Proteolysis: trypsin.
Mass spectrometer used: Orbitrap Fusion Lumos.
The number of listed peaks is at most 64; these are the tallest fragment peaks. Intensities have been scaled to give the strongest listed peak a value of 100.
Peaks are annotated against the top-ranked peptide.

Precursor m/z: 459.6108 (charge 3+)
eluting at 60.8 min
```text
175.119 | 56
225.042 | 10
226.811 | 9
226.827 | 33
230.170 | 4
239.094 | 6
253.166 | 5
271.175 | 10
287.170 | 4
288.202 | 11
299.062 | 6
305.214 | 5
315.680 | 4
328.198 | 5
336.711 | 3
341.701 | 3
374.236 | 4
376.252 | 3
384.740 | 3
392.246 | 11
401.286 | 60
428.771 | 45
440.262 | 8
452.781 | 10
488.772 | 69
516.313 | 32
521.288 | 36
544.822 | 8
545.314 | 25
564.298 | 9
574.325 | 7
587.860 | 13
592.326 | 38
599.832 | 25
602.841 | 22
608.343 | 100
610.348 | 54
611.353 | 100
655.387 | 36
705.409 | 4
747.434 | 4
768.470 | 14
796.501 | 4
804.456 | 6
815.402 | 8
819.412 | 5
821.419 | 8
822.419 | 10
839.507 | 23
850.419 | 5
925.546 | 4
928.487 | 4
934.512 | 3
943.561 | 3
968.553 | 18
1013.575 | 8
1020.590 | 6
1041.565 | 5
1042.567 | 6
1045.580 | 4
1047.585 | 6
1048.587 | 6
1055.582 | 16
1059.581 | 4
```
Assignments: 175.12: y1 +R | 288.20: y2 +L | 401.29: y3 +I | 516.31: y4 +D | 336.71: y5^2 +R | 428.77: y7^2 +AI | 392.25: b1 +[+304.2071]-S | 521.29: b2 +E | 592.33: b3 +A | 705.41: b4 +I | 488.77: b6^2 +RD | 545.31: b7^2 +I | 271.18: y2-NH3 | 655.39: y5-NH3 | 328.20: y5-NH3^2 | 768.47: y6-NH3 | 384.74: y6-NH3^2 | 839.51: y7-NH3 | 968.55: y8-NH3 | 305.21: whole tag
Rank 1: [+304.2071]-SEAIRDILR
Certainty: secure, 99%
Close rivals: none in contention
PTMs: a TMTpro tag on the N-terminus
Formula: C53[13C]7H106N16[15N]2O18
Monoisotopic mass: 1375.8108 Da
Backbone bonds with an ion: 8 of 8
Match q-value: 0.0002
Precursor neutral mass: 1375.811 Da
Stretches of unproven order: none